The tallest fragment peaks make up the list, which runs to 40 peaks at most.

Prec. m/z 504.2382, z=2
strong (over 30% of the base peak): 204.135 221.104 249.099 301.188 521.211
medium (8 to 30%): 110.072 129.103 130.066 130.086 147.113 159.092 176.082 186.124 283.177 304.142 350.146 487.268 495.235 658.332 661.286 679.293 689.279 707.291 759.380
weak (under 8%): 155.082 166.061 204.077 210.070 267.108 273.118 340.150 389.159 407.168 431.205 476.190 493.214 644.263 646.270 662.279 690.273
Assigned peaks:
147.113 → y1
204.135 → y2
301.188 → y3
487.268 → y4
658.332 → y6
759.380 → y7
249.099 → b2
350.146 → b3
407.168 → b4
521.211 → b5
707.291 → b6
129.103 → y1-H2O
130.086 → y1-NH3
186.124 → y2-H2O
283.177 → y3-H2O
389.159 → b4-H2O
689.279 → b6-H2O
221.104 → a2
493.214 → a5
679.293 → a6
495.235 → prec-H2O++
155.082 → internal-PG
273.118 → internal-TGN
110.072 → Imm-H
159.092 → Imm-W
Call: [Gln->pyro-Glu]-QHTGNWPGK
ID confidence: very high, 99%
Could also be: none close
Mods: cyclisation to pyroglutamate on the N-terminus | Theoretical neutral mass: 1006.4621 Da | Explained intensity: 85%

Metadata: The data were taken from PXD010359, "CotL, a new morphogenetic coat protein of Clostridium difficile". Biological source: Clostridioides difficile 630. Experimental condition: strain: 630; material: spores; extract: total spore proteins, urea 8 M. The proteins were cleaved with trypsin. The spectra come from Q Exactive HF, and fragmentation was by HCD.